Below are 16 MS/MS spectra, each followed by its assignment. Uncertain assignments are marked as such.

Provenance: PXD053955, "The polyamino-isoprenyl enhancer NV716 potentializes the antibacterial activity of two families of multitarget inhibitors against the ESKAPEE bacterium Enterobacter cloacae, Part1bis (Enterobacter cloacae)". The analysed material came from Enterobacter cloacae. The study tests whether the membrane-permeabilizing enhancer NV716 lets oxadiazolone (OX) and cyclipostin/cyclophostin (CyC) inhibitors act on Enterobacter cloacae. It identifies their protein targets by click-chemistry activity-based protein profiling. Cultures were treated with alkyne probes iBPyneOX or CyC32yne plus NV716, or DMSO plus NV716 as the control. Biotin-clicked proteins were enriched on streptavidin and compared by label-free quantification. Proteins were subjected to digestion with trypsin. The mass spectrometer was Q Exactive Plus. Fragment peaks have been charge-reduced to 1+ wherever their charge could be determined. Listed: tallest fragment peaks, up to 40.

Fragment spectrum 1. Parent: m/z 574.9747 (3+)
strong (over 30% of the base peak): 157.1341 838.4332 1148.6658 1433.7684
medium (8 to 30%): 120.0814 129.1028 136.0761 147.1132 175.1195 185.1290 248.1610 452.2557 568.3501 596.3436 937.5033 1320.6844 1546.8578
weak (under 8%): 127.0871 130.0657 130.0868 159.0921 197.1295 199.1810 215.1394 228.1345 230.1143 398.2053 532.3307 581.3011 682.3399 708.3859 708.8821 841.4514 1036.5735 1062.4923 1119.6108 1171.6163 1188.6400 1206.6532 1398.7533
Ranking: {"ALLNSM[+57.0215]VVGVTEGFTK": "medium, 65%", "none of these": "very low, 35%"}
Measured neutral mass: 1721.902 Da
Peak annotations: 120.0814 [immonium F], 129.1028 [y1-H2O], 130.0868 [y1-NH3], 147.1132 [y1], 157.1341 [a2], 185.1290 [b2], 248.1610 [y2], 452.2557 [y4], 581.3011 [y5], 682.3399 [y6], 838.4332 [y8], 937.5033 [y9], 1036.5735 [y10]

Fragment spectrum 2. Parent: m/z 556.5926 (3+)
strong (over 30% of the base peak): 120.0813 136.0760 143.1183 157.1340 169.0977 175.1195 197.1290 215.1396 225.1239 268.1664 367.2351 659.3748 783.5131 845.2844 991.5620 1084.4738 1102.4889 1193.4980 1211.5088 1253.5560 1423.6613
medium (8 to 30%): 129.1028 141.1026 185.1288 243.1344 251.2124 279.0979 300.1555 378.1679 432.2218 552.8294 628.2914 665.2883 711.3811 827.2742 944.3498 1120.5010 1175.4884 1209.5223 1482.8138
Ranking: no confident match
Measured neutral mass: 1666.756 Da

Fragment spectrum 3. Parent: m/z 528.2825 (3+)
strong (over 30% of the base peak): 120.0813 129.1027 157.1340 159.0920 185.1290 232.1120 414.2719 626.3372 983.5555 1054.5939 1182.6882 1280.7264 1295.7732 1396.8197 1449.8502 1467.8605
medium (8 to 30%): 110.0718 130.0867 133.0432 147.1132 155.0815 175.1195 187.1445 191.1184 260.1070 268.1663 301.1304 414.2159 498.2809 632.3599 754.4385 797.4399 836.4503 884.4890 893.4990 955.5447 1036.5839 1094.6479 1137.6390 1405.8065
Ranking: {"C[+57.0215]VWNLLK[+43.0058]QHVSR": "medium, 75%", "none of these": "very low, 25%"}
Measured neutral mass: 1581.826 Da
Peak annotations: 110.0718 [immonium H], 133.0432 [a1], 159.0920 [immonium W], 175.1195 [y1], 232.1120 [a2], 260.1070 [b2], 414.2159 [internal-WNL], 498.2809 [y4], 626.3372 [y5], 797.4399 [y6], 893.4990 [y7-NH3]

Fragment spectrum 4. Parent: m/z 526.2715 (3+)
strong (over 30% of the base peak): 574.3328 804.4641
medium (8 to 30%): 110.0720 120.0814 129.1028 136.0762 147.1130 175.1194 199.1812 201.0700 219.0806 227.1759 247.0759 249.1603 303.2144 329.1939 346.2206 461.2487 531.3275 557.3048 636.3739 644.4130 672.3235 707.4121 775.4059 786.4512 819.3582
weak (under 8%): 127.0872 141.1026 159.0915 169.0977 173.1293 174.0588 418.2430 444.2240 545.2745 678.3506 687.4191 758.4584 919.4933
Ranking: {"LLNDTDM[+15.9949]AIIDK[+43.0058]R": "fairly high, 90%"}
Bonds covered: 8 of 12; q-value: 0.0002; Source protein: Ribose-phosphate pyrophosphokinase (prs, A0A0P8J226); Protein positions: 183-195; Measured neutral mass: 1575.793 Da; Order not fixed by the main ion series: N3-D6
Peak annotations: 175.1194 [y1], 199.1812 [a2], 227.1759 [b2], 329.1939 [y2-NH3], 346.2206 [y2], 444.2240 [y3-NH3], 461.2487 [y3], 557.3048 [y4-NH3], 574.3328 [y4], 672.3235 [b6], 687.4191 [y5], 758.4584 [y6], 819.3582 [b7]

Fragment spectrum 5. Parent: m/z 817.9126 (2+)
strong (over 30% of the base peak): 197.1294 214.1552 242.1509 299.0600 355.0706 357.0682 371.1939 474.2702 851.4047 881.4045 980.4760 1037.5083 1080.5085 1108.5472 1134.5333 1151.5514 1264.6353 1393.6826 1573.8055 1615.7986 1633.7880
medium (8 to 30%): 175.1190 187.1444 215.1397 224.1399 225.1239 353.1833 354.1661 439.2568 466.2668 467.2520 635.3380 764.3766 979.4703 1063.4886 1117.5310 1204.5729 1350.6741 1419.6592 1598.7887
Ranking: {"QLEIATQSEGK[+43.0058]TMR": "fairly high, 90%"}
Bonds covered: 9 of 13; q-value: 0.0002; Source protein: Chaperone protein ClpB (clpB, A0A7H8UE04); Protein positions: 512-525; Measured neutral mass: 1633.811 Da; Order not fixed by the main ion series: Q1-L2, G10-M13
Peak annotations: 175.1190 [y1], 214.1552 [a2], 224.1399 [b2-H2O], 225.1239 [b2-NH3], 242.1509 [b2], 353.1833 [b3-H2O], 354.1661 [b3-NH3], 371.1939 [b3], 466.2668 [b4-H2O], 467.2520 [b4-NH3], 635.3380 [y5], 764.3766 [y6], 851.4047 [y7], 979.4703 [y8], 1063.4886 [y9-NH3], 1080.5085 [y9], 1134.5333 [y10-NH3], 1151.5514 [y10], 1264.6353 [y11], 1393.6826 [y12]

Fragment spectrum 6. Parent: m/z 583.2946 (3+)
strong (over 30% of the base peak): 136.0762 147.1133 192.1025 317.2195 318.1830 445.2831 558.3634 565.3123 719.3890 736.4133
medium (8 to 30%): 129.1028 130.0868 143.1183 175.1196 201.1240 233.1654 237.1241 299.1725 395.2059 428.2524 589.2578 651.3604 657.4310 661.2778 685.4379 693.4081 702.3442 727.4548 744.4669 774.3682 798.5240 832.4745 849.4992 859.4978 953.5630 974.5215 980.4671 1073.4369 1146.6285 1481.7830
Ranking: no peptide assigned
Measured neutral mass: 1746.862 Da

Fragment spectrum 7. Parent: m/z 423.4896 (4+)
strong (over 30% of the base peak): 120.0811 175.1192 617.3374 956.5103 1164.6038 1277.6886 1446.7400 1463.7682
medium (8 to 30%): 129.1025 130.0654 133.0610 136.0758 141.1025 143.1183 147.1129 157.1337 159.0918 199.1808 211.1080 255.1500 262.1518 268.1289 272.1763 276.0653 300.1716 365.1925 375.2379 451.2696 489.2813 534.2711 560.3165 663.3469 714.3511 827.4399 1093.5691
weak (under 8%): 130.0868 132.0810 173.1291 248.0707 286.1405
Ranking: {"LLWLAHHRPDIYR at M+1": "high, 99%"}
Bonds covered: 8 of 12; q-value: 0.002; Measured neutral mass: 1689.929 Da (M+1 peak); Order not fixed by the main ion series: H7-R8, P9-D10, I11-Y12
Peak annotations: 136.0758 [immonium Y], 159.0918 [immonium W], 175.1192 [y1], 199.1808 [a2], 272.1763 [internal-LW-CO], 300.1716 [internal-LW], 365.1925 [y8+++], 451.2696 [y3], 663.3469 [y5], 956.5103 [y7], 1093.5691 [y8], 1164.6038 [y9], 1277.6886 [y10], 1446.7400 [y11-NH3], 1463.7682 [y11]

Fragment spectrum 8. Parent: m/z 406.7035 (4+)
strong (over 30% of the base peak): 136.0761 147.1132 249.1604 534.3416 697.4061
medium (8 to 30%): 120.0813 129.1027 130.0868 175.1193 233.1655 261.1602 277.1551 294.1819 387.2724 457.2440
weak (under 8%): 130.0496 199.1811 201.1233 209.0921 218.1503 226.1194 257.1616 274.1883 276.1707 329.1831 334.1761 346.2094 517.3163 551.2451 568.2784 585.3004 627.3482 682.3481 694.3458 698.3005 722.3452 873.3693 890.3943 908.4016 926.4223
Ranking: {"NKLNDLEDALQQAK with an aluminium ion in place of three protons (+23.958 Da); the site is not settled": "low, 40%", "none of these": "low, 60%"}
Measured neutral mass: 1622.785 Da
Peak annotations: 129.1027 [y1-H2O], 130.0868 [y1-NH3], 147.1132 [y1], 201.1233 [y2-NH3], 218.1503 [y2], 226.1194 [b2-NH3], 294.1819 [y5++], 329.1831 [y3-NH3], 346.2094 [y3], 457.2440 [y4-NH3], 568.2784 [b5-NH3], 585.3004 [b5], 908.4016 [y8-H2O], 926.4223 [y8]

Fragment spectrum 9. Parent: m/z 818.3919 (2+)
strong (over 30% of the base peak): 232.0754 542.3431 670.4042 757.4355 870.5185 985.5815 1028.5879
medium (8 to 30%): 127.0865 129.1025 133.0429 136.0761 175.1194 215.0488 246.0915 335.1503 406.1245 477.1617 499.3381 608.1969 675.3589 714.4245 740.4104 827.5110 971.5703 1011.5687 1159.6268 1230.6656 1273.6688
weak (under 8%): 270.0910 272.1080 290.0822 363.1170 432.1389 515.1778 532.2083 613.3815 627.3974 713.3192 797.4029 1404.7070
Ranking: {"AC[+57.0215]MNMGTLSGAPK[+43.0058]VR": "fairly high, 90%"}
Bonds covered: 11 of 14; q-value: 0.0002; Measured neutral mass: 1634.769 Da; Order not fixed by the main ion series: A1-C2, P12-V14
Peak annotations: 133.0429 [immonium C(cam)], 175.1194 [y1], 232.0754 [b2], 246.0915 [internal-MN], 363.1170 [b3], 406.1245 [internal-C[+57.0215]MN], 477.1617 [b4], 542.3431 [y4], 608.1969 [b5], 613.3815 [y5], 670.4042 [y6], 740.4104 [y7-NH3], 757.4355 [y7], 870.5185 [y8], 971.5703 [y9], 1011.5687 [y10-NH3], 1028.5879 [y10], 1159.6268 [y11], 1273.6688 [y12], 1404.7070 [y13]

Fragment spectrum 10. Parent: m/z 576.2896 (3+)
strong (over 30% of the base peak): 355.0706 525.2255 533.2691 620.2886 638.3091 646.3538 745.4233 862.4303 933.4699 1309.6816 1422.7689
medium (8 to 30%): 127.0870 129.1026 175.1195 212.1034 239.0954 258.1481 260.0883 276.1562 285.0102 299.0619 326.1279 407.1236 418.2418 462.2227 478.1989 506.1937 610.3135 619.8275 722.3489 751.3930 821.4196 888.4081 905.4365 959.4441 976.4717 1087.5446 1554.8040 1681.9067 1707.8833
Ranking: {"MGHAGAIIAGGK[+43.0058]GTADEK": "low, 40%", "none of these": "low, 60%"}
Measured neutral mass: 1725.847 Da
Peak annotations: 129.1026 [y1-H2O], 258.1481 [y2-H2O], 276.1562 [y2], 326.1279 [b3], 462.2227 [y4], 525.2255 [b6], 610.3135 [a7], 620.2886 [y6], 638.3091 [b7], 751.3930 [b8], 888.4081 [y9-NH3], 905.4365 [y9], 959.4441 [y10-NH3], 976.4717 [y10]

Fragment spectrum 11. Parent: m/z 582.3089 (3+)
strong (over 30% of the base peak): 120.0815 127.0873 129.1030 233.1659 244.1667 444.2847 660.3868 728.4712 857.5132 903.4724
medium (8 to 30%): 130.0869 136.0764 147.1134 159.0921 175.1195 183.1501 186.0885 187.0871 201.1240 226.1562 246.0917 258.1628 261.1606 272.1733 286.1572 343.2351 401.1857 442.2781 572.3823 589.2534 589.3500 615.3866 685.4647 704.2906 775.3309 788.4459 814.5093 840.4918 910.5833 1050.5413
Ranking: {"VWDSTDALELK[+43.0058]TVPK": "fairly high, 90%"}
Bonds covered: 11 of 14; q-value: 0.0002; Measured neutral mass: 1743.905 Da; Order not fixed by the main ion series: V1-W2, S4-D6
Peak annotations: 129.1030 [y1-H2O], 130.0869 [y1-NH3], 147.1134 [y1], 159.0921 [immonium W], 201.1240 [internal-TV], 226.1562 [y2-H2O], 244.1667 [y2], 258.1628 [a2], 286.1572 [b2], 343.2351 [y3], 401.1857 [b3], 444.2847 [y4], 615.3866 [y5], 704.2906 [b6], 728.4712 [y6], 775.3309 [b7], 840.4918 [y7-NH3], 857.5132 [y7]

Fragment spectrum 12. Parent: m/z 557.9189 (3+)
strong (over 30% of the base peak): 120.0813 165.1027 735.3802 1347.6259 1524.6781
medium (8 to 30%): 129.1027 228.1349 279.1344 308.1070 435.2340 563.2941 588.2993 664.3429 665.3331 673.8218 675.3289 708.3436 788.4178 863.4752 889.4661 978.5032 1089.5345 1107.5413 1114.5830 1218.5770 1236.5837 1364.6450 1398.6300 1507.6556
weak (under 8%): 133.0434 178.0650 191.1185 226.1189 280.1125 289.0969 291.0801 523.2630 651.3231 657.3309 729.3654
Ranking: {"FC[+57.0215]QEEDKATQRPY": "high, 99%"}
Bonds covered: 11 of 12; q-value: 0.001; Measured neutral mass: 1670.735 Da; Specificity: one end was not made by the enzyme; Order not fixed by the main ion series: P12-Y13
Peak annotations: 120.0813 [immonium F], 133.0434 [immonium C(cam)], 279.1344 [y2], 280.1125 [a2], 289.0969 [internal-C[+57.0215]Q], 308.1070 [b2], 435.2340 [y3], 563.2941 [y4], 664.3429 [y5], 673.8218 [y11-H2O++], 735.3802 [y6], 863.4752 [y7], 978.5032 [y8], 1089.5345 [y9-H2O], 1107.5413 [y9], 1218.5770 [y10-H2O], 1236.5837 [y10], 1347.6259 [y11-NH3], 1364.6450 [y11], 1507.6556 [y12-NH3], 1524.6781 [y12]

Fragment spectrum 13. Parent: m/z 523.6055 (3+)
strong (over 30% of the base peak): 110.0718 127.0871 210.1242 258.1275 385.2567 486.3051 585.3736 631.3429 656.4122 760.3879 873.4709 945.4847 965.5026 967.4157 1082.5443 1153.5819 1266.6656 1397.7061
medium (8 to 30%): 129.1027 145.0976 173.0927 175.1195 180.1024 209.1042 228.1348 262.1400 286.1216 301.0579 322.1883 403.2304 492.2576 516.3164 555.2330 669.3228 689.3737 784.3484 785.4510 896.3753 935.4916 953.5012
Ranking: {"K[+43.0058]MLAHC[+57.0215]EAVTPIR": "low, 50%", "[+43.0058]-KMLAHC[+57.0215]EAVTPIR": "very low, 30%", "none of these": "very low, 20%"}
Positional isomers that this scan does not fully resolve.
Measured neutral mass: 1567.795 Da
Peak annotations for the first candidate: 110.0718 [immonium H], 175.1195 [y1], 209.1042 [internal-AH], 286.1216 [b2-NH3], 322.1883 [internal-LAH], 385.2567 [y3], 486.3051 [y4], 585.3736 [y5], 656.4122 [y6], 785.4510 [y7], 896.3753 [b7-NH3], 945.4847 [y8], 967.4157 [b8-NH3], 1082.5443 [y9], 1153.5819 [y10], 1266.6656 [y11], 1397.7061 [y12]

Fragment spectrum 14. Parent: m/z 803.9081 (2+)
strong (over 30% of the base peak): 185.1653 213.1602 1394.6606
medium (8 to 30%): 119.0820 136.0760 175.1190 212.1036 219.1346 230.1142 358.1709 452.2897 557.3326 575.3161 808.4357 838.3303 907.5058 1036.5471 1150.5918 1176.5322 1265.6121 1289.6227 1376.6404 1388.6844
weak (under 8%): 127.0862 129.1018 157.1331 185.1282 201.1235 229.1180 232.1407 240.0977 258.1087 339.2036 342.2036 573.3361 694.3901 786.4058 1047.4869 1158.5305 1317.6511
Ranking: {"LVEDNEVNHPGLAIS": "high, 99%"}
Bonds covered: 10 of 14; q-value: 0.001; Measured neutral mass: 1605.802 Da; Specificity: one end was not made by the enzyme; Order not fixed by the main ion series: L1-V2, P10-L12, I14-S15
Peak annotations: 157.1331 [internal-LA-CO], 185.1282 [internal-LA], 185.1653 [a2], 201.1235 [y2-H2O], 213.1602 [b2], 219.1346 [y2], 229.1180 [internal-VE], 339.2036 [internal-PGLA], 342.2036 [b3], 452.2897 [internal-PGLAI], 557.3326 [y6], 694.3901 [y7], 808.4357 [y8], 907.5058 [y9], 1036.5471 [y10], 1150.5918 [y11], 1265.6121 [y12], 1317.6511 [b12], 1376.6404 [y13-H2O], 1388.6844 [b13], 1394.6606 [y13]

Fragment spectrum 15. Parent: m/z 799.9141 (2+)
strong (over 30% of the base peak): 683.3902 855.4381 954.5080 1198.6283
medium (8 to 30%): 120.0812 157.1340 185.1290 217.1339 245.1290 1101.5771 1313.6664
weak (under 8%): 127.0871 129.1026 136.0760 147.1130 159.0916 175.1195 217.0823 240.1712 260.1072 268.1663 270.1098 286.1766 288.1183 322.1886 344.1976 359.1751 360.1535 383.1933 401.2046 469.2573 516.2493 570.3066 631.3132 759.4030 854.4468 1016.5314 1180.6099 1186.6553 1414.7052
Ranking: {"IATDPFVGN[+0.9840]LTFFR": "high, 99%"}
Bonds covered: 11 of 13; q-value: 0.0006; Measured neutral mass: 1597.814 Da; Order not fixed by the main ion series: I1-A2, G8-N9
Peak annotations: 120.0812 [immonium F], 157.1340 [a2], 175.1195 [y1], 185.1290 [b2], 217.0823 [internal-TD], 217.1339 [internal-PF-CO], 245.1290 [internal-PF], 268.1663 [b3-H2O], 270.1098 [internal-ATD-H2O], 286.1766 [b3], 288.1183 [internal-ATD], 322.1886 [y2], 344.1976 [internal-PFV], 383.1933 [b4-H2O], 401.2046 [b4], 469.2573 [y3], 516.2493 [internal-PFVGN[+0.9840]], 570.3066 [y4], 683.3902 [y5], 855.4381 [y7], 954.5080 [y8], 1101.5771 [y9], 1180.6099 [y10-H2O], 1198.6283 [y10], 1313.6664 [y11], 1414.7052 [y12]

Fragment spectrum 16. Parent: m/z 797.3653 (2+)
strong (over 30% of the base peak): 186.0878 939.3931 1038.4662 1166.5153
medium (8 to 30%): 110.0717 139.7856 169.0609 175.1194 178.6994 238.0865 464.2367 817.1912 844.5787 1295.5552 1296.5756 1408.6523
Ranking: {"GQIEGAVSS[+27.9949]SDASTEK": "very low, 10%", "GQIEGAVSSS[+27.9949]DASTEK": "very low, 10%", "GQIEGAVS[+27.9949]SSDASTEK": "very low, 10%", "none of these": "medium, 70%"}
Positional isomers that this scan does not fully resolve.
Measured neutral mass: 1592.716 Da
Peak annotations for the first candidate: 169.0609 [b2-NH3], 186.0878 [b2], 464.2367 [y4], 939.3931 [y9], 1038.4662 [y10], 1166.5153 [y12], 1295.5552 [y13], 1408.6523 [y14]